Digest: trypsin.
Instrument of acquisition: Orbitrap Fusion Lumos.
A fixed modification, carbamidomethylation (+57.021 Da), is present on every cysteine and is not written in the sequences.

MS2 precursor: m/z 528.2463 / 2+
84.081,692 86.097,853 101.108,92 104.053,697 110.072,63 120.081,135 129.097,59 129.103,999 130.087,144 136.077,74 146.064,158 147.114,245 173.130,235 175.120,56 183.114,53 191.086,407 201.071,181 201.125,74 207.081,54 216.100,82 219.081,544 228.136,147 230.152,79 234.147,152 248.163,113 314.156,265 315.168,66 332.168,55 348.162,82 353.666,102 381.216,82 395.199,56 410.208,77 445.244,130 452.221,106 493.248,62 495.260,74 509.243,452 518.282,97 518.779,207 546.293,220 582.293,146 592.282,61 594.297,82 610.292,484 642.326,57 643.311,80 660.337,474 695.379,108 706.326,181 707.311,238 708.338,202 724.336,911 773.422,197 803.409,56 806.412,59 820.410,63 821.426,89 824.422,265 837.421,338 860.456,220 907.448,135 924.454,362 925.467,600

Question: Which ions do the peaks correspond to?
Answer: imm(K-NH3) (84.08), imm(L/I) (86.10), imm(K) (101.11), imm(M) (104.05), y1-H2O (129.10), y1-NH3 (130.09), y1 (147.11), internal-SI-CO (173.13), internal-SI-H2O (183.11), a2 (191.09), b2-H2O (201.07), internal-SI (201.13), internal-NT (216.10), b2 (219.08), internal-IN (228.14), y2-H2O (230.15), y2 (248.16), b3-H2O (314.16), internal-SIN (315.17), b3 (332.17), y7-H2O 2+ (353.67), y3 (395.20), y8-H2O 2+ (410.21), y5-CH4SO (445.24), y4 (452.22), y5 (509.24), y6-CH4SO (546.29), y6-H2O (592.28), y6 (610.29), y7-CH4SO (660.34), y7-H2O (706.33), y7-NH3 (707.31), y7 (724.34), y8-CH4SO (773.42), y8 (837.42), y9-CH4SO (860.46), y9 (924.45)

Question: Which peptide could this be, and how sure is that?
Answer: MSINTGGM(ox)TK
Estimated confidence: very strong
Also possible: n/a
Likely also present: KTELSNFSK, 2+, precursor 527.28. Ions: y2 (234.15), y3 (381.22), y4 (495.26), y5 (582.29), y6 (695.38), y7 (824.42), y8 (925.47)